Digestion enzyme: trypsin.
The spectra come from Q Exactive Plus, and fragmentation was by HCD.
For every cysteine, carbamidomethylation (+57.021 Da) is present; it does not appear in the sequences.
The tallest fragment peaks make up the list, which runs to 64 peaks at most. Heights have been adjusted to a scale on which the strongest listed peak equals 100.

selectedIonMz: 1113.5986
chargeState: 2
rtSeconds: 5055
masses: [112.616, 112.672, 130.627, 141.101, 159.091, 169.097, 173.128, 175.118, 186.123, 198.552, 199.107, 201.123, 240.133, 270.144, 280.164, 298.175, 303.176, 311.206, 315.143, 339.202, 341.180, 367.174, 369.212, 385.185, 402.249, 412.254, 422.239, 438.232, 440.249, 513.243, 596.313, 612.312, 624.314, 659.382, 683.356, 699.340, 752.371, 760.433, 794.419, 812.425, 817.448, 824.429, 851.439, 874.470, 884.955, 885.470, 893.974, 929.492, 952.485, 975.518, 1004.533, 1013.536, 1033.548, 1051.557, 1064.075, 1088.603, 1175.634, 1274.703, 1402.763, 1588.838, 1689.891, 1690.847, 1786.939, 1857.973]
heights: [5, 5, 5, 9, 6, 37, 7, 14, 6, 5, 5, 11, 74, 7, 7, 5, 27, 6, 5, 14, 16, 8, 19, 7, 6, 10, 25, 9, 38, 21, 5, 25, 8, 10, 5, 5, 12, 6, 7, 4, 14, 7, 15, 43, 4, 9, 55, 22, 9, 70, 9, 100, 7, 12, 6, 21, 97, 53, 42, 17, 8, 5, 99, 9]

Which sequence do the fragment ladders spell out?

The precursor is at m/z 1113.5986, its charge is 2+, and its neutral mass is 2225.183 Da.

y ions read from the C-terminal end; the starting point is water plus a proton (19.018):
y1 175.118: +156.100 = R
y ion 303.176: +128.058 = a gap that fits Q, or A + G (order open)
y ion 402.249: +99.073 = V
y ion 659.382: +257.133 = a gap that fits A + W, or E + K, or R + T (order open)
y ion 760.433: +101.051 = T
y ion 817.448: +57.015 = G
y ion 874.470: +57.022 = G
y ion 975.518: +101.048 = T
y ion 1088.603: +113.085 = L/I
y ion 1175.634: +87.031 = S
y ion 1274.703: +99.069 = V
y ion 1402.763: +128.060 = Q
y ion 1588.838: +186.075 = W
y ion 1689.891: +101.053 = T
y ion 1786.939: +97.048 = P
y ion 1857.973: +71.034 = A
Gap from the last y ion to MH+: 368.22 = an open gap

b series, N-terminal residue first, counted from a proton (1.007):
b2 201.123: +200.116 = a gap that fits L/I + S, or T + V (order open)
b3 298.175: +97.052 = P
b4 369.212: +71.037 = A
b5 440.249: +71.037 = A
b ion 824.429: +384.180 = an open gap
b ion 952.485: +128.056 = Q
b ion 1051.557: +99.072 = V

From these steps alone: <200.116>PAAPTWQVSLTGGT<257.133>V<128.058>R. L is written for L/I.

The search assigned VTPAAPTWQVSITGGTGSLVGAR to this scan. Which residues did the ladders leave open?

VT weighs 200.116, for the gap of 200.116.
GSL weighs 257.138, for the gap of 257.133.
GA weighs 128.059, for the gap of 128.058.
Its calculated mass is 2225.180 Da, and the precursor gives 2225.183.

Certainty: firm
Marked peaks:
- 141.10: internal-PA-CO
- 159.09: W immonium
- 169.10: internal-PA
- 173.13: a2
- 175.12: y1
- 199.11: internal-TP
- 201.12: b2
- 240.13: internal-PAA
- 270.14: internal-TPA
- 280.16: b3-H2O
- 298.18: b3
- 303.18: y3
- 315.14: internal-WQ
- 341.18: internal-TPAA
- 367.17: internal-PTW-H2O
- 369.21: b4
- 385.19: internal-PTW
- 402.25: y4
- 412.25: a5
- 422.24: b5-H2O
- 438.23: internal-PAAPT
- 440.25: b5
- 513.24: internal-PTWQ
- 612.31: internal-PTWQV
- 624.31: internal-PAAPTW
- 659.38: y7
- 699.34: internal-PTWQVS
- 760.43: y8
- 817.45: y9
- 824.43: b8
- 874.47: y10
- 893.97: y18²⁺
- 929.49: y19²⁺
- 952.49: b9
- 975.52: y11
- 1004.53: y21-H2O²⁺
- 1013.54: y21²⁺
- 1033.55: b10-H2O
- 1051.56: b10
- 1088.60: y12
- 1175.63: y13
- 1274.70: y14
- 1402.76: y15
- 1588.84: y16
- 1689.89: y17
- 1786.94: y18
- 1857.97: y19